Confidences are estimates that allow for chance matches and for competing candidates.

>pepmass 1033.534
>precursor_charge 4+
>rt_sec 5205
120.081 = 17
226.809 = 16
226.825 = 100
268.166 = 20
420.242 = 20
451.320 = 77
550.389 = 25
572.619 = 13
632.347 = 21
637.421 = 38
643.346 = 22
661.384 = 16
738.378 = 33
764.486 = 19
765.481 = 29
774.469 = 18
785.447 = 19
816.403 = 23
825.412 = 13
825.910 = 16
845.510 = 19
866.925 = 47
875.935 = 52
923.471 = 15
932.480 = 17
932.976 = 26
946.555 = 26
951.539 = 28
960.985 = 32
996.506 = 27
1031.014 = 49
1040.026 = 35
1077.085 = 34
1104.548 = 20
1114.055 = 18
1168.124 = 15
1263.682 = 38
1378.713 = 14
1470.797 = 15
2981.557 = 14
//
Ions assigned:
  451.32 y1 +K[TMTpro]
  550.39 y2 +V
  637.42 y3 +S
  765.48 y4 +Q
  951.54 y6 +GE
  1263.68 y9 +PNT
  632.35 y9^2
  1378.71 y10 +D
  738.38 b10^2
  825.41 b12^2 +SS
  875.94 b13^2 +T
  932.48 b14^2 +I
  960.99 b15^2 +G
  996.51 b16^2 +A
  1040.03 b17^2 +S
  816.40 b12-H2O^2
  866.93 b13-H2O^2
  923.47 b14-H2O^2
  1031.01 b17-H2O^2
  1104.55 b18-H2O^2
  268.17 internal PIG
  643.35 internal PIGLFD
  120.08 imm F
  825.91 b12^2 M+1
  932.98 b14^2 M+1
Assignment: [TMTpro]-EMRPQSVEVDSSTIGASFPIGLFDPNTGEQSVK[TMTpro] (confidence 90%)
Molecular formula: C168[13C]14H290N42[15N]4O60S | Theoretical neutral mass: 4130.1127 Da | Share of listed intensity explained: 67% | Protein match: FHA domain-containing protein (Bd0472, Q6MQJ4) | Residues: 306-338 | Organism: Bdellovibrio bacteriovorus | Measured neutral mass: 4130.107 Da

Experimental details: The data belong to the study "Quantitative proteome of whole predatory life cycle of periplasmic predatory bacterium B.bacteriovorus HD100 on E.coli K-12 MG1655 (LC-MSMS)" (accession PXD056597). Organism(s): Bdellovibrio bacteriovorus HD100. Experimental condition: strain: HD100 and K-12 MG1655; material: cell pellet; genotype: wild type; medium: Ca/HEPES buffer. Digestion enzyme: trypsin. Measured on Orbitrap Fusion Lumos.